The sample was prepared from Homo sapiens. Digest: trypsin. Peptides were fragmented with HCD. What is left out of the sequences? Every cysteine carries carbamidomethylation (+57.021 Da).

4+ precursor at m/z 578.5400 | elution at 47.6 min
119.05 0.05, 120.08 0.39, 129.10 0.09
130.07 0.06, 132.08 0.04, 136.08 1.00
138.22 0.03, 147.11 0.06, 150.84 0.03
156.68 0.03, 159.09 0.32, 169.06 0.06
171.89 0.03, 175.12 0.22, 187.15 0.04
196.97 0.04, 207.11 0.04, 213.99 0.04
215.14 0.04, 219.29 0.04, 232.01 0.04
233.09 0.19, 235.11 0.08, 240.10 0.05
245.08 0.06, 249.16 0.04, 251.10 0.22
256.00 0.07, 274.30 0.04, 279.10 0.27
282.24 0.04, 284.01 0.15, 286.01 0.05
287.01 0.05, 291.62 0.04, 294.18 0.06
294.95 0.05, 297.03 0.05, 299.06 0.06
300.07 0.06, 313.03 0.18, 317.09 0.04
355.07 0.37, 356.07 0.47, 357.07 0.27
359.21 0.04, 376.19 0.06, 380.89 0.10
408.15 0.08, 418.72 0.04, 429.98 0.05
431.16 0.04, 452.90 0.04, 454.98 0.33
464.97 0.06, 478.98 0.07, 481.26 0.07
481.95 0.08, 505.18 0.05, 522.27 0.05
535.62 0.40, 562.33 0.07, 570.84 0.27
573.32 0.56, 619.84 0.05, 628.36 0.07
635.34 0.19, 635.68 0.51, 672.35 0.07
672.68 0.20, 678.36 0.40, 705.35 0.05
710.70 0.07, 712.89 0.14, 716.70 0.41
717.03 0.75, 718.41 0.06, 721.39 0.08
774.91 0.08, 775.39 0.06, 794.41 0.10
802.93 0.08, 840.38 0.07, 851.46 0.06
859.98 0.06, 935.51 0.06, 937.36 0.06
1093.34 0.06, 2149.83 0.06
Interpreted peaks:
175.12: y1
570.84: y9++
380.89: y9+++
628.36: y10++
721.39: y11++
481.26: y11+++
802.93: y12++
535.62: y12+++
573.32: y13+++
635.34: y14+++
678.36: y15+++
716.70: y16+++
279.10: b2
408.15: b3
562.33: y9-NH3++
619.84: y10-NH3++
712.89: y11-NH3++
794.41: y12-NH3++
251.10: a2
245.08: internal-DE
431.16: internal-DEW
136.08: immonium Y
159.09: immonium W
717.03: y16+++ isotope
Top candidate: YDEWIYWDSNRLRPLER (0.99)
Modified residues: none | Chemical formula: C106H151N29O30 | Calculated mass: 2310.1182 Da | Protein match: PHD finger protein 20-like protein 1 (PHF20L1, A8MW92) | Location: 54-70 | Organism: Homo sapiens | Neutral mass: 2310.131 Da | Order taken from the database: S9-E16